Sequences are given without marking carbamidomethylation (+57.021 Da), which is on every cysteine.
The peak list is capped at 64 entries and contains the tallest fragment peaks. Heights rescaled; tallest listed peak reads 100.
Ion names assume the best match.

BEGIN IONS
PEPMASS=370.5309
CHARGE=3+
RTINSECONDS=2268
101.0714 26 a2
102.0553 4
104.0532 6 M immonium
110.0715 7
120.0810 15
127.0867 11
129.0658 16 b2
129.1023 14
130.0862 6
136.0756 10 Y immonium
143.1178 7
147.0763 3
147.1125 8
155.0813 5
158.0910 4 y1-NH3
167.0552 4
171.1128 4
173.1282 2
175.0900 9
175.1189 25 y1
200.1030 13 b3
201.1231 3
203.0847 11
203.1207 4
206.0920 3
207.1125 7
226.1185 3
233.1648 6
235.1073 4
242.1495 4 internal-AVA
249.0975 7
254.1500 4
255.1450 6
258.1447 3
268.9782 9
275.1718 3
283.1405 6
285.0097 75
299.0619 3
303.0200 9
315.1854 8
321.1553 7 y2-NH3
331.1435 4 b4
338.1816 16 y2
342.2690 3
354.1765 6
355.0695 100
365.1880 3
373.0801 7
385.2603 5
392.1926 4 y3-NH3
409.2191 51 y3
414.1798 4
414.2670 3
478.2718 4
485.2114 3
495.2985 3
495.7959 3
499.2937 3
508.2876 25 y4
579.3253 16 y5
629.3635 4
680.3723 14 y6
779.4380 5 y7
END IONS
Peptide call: GAAMVTAVAYR - 99%
Elemental formula: C48H80N14O14S
Calculated monoisotopic mass: 1108.5699 Da
Precursor mass error: +0.9 ppm
Explained intensity: 37%
Observed mass: 1108.571 Da
Residues whose order the peaks leave open: G1-A2

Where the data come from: Origin (species): Homo sapiens. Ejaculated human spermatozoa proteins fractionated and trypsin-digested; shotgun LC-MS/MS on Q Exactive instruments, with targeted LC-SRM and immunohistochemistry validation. The sample: material: ejaculated spermatozoa. Enzyme used for proteolysis: trypsin. Ion dissociation was performed by HCD.